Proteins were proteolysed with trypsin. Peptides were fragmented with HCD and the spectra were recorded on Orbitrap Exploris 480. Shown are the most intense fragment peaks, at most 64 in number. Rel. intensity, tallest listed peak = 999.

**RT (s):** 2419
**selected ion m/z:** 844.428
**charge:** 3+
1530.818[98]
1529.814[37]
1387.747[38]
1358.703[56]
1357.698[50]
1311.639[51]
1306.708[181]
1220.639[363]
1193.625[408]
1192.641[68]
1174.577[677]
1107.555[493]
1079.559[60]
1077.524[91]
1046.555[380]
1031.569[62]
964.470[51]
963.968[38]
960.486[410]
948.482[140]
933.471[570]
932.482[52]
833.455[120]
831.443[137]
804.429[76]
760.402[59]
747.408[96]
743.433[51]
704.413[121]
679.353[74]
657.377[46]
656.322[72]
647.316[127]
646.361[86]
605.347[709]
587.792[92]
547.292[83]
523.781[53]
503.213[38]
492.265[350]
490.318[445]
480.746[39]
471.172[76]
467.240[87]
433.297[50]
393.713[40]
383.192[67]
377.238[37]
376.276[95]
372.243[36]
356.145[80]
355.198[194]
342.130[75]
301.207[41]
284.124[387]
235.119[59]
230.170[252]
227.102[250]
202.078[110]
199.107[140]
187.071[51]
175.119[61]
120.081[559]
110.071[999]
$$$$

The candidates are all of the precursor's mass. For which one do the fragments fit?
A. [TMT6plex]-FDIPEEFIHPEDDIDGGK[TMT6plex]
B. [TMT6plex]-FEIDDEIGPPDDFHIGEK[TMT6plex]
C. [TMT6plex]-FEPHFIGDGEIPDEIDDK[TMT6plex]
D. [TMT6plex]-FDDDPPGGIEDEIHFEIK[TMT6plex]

Answer: A, [TMT6plex]-FDIPEEFIHPEDDIDGGK[TMT6plex].

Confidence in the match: confident, 99%
Annotation: 110.071: imm(H); 120.081: imm(F); 199.107: int. PE-CO; 227.102: int. PE; 230.170: cleaved tag; 235.119: int. HP; 342.130: int. PED; 356.145: int. PEE; 376.276: y_1+; 377.238: b_1+; 433.297: y_2+; 490.318: y_3+; 492.265: b_2+; 503.213: int. PEEF; 587.792: y_9++; 605.347: b_3+; 647.316: y_10-H2O++; 656.322: y_10++; 679.353: b_9++; 831.443: b_5+; 833.455: y_6+; 948.482: y_7+; 960.486: b_6+; 963.968: b_14++; 964.470: b_14++ isotope; 1077.524: y_8+; 1079.559: a_7+; 1107.555: b_7+; 1174.577: y_9+; 1192.641: a_8+; 1220.639: b_8+; 1311.639: y_10+; 1357.698: b_9+; 1358.703: b_9+ isotope